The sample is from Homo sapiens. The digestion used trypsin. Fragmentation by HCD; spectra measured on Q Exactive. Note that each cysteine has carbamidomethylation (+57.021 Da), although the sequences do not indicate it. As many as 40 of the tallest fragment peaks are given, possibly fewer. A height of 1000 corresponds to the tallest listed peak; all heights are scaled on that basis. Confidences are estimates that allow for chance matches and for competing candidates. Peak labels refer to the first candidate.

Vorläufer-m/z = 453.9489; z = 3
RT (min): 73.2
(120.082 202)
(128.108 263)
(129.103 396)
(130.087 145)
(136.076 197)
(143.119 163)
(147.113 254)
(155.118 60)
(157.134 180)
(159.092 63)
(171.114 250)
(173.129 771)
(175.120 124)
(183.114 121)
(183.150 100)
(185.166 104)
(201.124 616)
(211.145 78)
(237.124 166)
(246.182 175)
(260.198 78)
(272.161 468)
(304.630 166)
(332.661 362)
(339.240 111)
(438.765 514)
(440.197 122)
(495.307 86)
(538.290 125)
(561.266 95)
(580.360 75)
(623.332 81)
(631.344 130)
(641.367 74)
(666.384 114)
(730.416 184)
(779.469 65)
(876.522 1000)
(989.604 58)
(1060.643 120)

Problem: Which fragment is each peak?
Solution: 147.113 [y1+], 246.182 [y2+], 538.290 [y4+], 666.384 [y5+], 779.469 [y6+], 876.522 [y7+], 438.765 [y7++], 989.604 [y8+], 495.307 [y8++], 1060.643 [y9+], 580.360 [y10++], 201.124 [b2+], 129.103 [y1-H2O+], 130.087 [y1-NH3+], 183.114 [b2-H2O+], 173.129 [a2+], 143.119 [internal VA-CO], 171.114 [internal VA], 183.150 [internal IP-CO], 211.145 [internal IP], 272.161 [internal TVA], 339.240 [internal PLK], 631.344 [internal PLKYE], 730.416 [internal PLKYEV], 136.076 [imm Y]

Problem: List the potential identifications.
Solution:
1. VTVAIPLKYEVK: 99%